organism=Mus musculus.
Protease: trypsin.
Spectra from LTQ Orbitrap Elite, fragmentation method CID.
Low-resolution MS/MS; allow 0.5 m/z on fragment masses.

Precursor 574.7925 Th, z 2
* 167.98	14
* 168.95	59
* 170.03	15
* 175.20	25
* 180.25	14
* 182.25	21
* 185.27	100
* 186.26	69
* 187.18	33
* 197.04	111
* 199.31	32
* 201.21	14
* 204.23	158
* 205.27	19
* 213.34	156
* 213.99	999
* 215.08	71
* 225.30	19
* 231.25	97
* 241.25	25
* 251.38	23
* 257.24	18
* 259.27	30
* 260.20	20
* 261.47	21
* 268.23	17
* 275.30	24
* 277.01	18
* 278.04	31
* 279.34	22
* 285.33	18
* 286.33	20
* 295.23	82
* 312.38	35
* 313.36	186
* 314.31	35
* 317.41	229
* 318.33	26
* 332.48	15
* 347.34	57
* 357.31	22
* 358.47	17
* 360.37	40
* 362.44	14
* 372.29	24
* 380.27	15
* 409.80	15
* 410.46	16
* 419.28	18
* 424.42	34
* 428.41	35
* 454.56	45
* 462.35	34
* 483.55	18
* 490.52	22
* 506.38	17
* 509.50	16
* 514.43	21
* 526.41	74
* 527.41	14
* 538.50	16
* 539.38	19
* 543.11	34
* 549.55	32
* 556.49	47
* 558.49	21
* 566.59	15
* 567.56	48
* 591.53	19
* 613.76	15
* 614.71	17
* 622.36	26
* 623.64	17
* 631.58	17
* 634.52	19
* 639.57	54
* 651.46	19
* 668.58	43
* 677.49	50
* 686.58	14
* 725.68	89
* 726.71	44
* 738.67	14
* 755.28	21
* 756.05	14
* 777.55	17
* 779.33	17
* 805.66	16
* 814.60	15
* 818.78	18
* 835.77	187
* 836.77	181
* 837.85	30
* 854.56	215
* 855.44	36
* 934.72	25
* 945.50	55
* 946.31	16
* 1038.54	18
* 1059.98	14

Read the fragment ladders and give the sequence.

From precursor m/z 574.7925 and charge 2+, the neutral mass comes to 1147.570 Da.

In the y series, reading runs from the C-terminus and begins at water plus a proton (19.018):
y2 204.23: +185.21 = possibly A + N, or G + K/Q (order not shown)
y3 317.41: +113.18 = L/I
y4 454.56: +137.15 = H
y5 567.56: +113.00 = L/I
y6 668.58: +101.02 = T
y7 725.68: +57.10 = G
y8 854.56: +128.88 = E
Remaining mass between the last y ion and MH+: 294.02 = possibly F + F, or F + M(+15.99), or M + Y, or M(+15.99) + M(+15.99) (order not shown)

In the b series, reading runs from the N-terminus and begins at a proton (1.007):
b2 295.23: +294.22 = possibly F + F, or F + M(+15.99), or M + Y, or M(+15.99) + M(+15.99) (order not shown)
b3 424.42: +129.19 = E
b(n) 945.50: +521.08 = an unresolved gap
Gap between the last b ion and the whole peptide (MH+, less water): 185.07 = possibly A + N, or G + K/Q (order not shown)

From these steps alone: [294.22 Da]EGTLHL[185.21 Da]. Mass does not tell L from I, so L stands for either.

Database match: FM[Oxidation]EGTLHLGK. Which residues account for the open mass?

Gap 294.22 -> FM[Oxidation] (294.104)
Gap 185.21 -> GK (185.116)
Total: 1147.570 Da calculated, 1147.570 Da from the precursor.

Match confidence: 0.99
Identified fragments:
204.23 y2
295.23 b2
317.41 y3
424.42 b3
454.56 y4
567.56 y5
668.58 y6
677.49 b6-18
725.68 y7
726.71 y7 isotope
854.56 y8
855.44 y8 isotope
945.50 b8
946.31 b8 isotope